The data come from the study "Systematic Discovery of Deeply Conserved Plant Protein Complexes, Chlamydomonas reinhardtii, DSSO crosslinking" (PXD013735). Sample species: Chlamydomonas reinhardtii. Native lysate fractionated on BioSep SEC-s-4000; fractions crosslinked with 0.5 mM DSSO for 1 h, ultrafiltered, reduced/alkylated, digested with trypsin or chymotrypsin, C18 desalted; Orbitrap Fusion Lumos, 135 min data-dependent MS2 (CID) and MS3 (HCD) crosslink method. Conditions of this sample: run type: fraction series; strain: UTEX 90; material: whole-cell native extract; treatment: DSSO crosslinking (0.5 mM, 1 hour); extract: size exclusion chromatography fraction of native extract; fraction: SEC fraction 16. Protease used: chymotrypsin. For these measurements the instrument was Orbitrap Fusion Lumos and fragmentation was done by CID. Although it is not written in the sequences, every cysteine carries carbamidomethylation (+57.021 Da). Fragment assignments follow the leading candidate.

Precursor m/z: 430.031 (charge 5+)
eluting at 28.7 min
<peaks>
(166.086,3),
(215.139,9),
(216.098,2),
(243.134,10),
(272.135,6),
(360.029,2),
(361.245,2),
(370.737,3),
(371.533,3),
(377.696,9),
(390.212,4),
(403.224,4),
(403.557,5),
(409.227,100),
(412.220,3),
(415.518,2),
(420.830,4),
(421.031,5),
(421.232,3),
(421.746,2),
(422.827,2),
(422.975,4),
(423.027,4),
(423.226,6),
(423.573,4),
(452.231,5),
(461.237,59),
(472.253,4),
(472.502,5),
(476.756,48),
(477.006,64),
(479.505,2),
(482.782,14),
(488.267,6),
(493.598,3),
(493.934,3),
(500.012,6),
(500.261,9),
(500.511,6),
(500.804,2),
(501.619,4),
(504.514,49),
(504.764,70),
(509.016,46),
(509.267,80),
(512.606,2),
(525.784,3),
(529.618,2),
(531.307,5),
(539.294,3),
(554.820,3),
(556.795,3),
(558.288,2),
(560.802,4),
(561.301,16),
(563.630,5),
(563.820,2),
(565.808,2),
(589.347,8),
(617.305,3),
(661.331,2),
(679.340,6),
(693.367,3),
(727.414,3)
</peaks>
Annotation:
409.227: y10 3+
461.237: b8 2+
243.134: b2
500.261: int. KNWA
215.139: a2
488.267: y8 2+
563.630: y14 3+
452.231: b8-H2O 2+
472.253: b12 3+
556.795: y9 2+
371.533: y9 3+
361.245: y3
421.746: y7-H2O 2+
Top hit: IESKYGKDIHDKNWAKTL
Conf.: strong
Next best: none close
Modified residues: none; Theoretical neutral mass: 2145.1219 Da; Intensity explained: 28%; Bonds covered: 7 of 17; Protein match: Uncharacterized protein (CHLRE_13g567450v5, A8HRZ0); Residues: 76-93; Precursor neutral mass: 2145.119 Da; Residues the ladder does not order: I1-E2, S3-K4, Y5-D8, D11-K12, N13-A15, K16-L18